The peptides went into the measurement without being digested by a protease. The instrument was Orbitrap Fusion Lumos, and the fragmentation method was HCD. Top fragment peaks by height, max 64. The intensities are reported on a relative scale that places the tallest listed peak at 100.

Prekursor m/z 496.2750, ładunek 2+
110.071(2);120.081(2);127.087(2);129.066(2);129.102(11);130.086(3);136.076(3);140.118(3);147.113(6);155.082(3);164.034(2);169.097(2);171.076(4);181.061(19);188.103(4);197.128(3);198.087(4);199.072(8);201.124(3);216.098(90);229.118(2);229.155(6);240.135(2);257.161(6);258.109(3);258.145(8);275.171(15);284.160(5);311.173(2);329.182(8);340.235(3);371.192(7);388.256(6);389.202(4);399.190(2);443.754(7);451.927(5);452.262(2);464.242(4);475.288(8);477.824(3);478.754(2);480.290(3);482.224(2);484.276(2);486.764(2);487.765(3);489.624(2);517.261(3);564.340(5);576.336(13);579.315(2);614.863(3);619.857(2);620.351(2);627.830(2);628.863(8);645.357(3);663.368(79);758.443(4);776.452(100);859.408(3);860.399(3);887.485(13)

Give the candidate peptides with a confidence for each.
{"SQISTSIQK": "99%"}

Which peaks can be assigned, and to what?
129.102 = y1-18 | 130.086 = y1-17 | 147.113 = y1 | 188.103 = a2 | 198.087 = b2-18 | 199.072 = b2-17 | 201.124 = internal IS | 216.098 = b2 | 257.161 = y2-18 | 258.145 = y2-17 | 275.171 = y2 | 311.173 = b3-18 | 329.182 = b3 | 388.256 = y3 | 389.202 = internal ISTS | 399.190 = b4-17 | 443.754 = y8-18(2+) | 475.288 = y4 | 487.765 = parent-17(2+) | 517.261 = b5 | 576.336 = y5 | 645.357 = y6-18 | 663.368 = y6 | 758.443 = y7-18 | 776.452 = y7 | 887.485 = y8-17

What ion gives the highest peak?
The peak at m/z 776.452 comes from y7, that is, the last 7 residues (ISTSIQK), charge 1+.

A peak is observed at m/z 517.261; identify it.
Assignment for m/z 517.261: b5, i.e. the first 5 residues (SQIST), charge 1+.